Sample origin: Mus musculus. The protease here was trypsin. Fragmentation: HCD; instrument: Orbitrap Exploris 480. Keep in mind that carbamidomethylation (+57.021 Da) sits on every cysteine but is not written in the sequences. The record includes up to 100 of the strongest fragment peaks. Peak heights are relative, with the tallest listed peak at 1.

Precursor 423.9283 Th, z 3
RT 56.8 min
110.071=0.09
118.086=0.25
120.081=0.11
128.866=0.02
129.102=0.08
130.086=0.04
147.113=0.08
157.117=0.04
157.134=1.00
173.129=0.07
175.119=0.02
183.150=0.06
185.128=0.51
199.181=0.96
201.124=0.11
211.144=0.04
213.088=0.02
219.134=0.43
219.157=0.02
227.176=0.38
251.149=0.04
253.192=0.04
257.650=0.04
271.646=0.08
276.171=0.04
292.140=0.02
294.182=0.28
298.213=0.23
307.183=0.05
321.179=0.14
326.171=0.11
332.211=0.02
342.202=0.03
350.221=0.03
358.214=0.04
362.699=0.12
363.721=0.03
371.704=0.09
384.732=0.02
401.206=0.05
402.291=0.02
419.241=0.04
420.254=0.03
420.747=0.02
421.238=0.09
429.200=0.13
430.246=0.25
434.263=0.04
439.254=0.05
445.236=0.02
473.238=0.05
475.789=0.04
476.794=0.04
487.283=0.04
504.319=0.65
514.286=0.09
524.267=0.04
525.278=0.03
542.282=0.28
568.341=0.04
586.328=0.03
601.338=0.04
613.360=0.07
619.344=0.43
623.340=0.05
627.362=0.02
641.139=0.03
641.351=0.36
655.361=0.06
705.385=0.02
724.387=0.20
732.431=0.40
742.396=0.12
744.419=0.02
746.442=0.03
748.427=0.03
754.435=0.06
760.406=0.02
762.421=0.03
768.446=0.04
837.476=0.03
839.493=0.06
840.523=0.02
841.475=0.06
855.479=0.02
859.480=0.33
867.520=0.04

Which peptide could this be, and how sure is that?
ALLLPGHHLVTV
Est. probability: 0.99

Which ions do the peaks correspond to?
{"110.071": "immonium H", "118.086": "y_1", "157.134": "a_2", "185.128": "b_2", "201.124": "y_2-H2O", "219.134": "y_2", "292.140": "int. PGH", "298.213": "b_3", "350.221": "int. HLV", "420.254": "b_8++", "421.238": "y_8-H2O++", "429.200": "int. PGHH", "430.246": "y_8++", "476.794": "b_9++", "542.282": "int. PGHHL", "568.341": "y_5", "641.351": "int. PGHHLV", "744.419": "y_7-H2O", "762.421": "y_7", "839.493": "b_8", "841.475": "y_8-H2O", "859.480": "y_8"}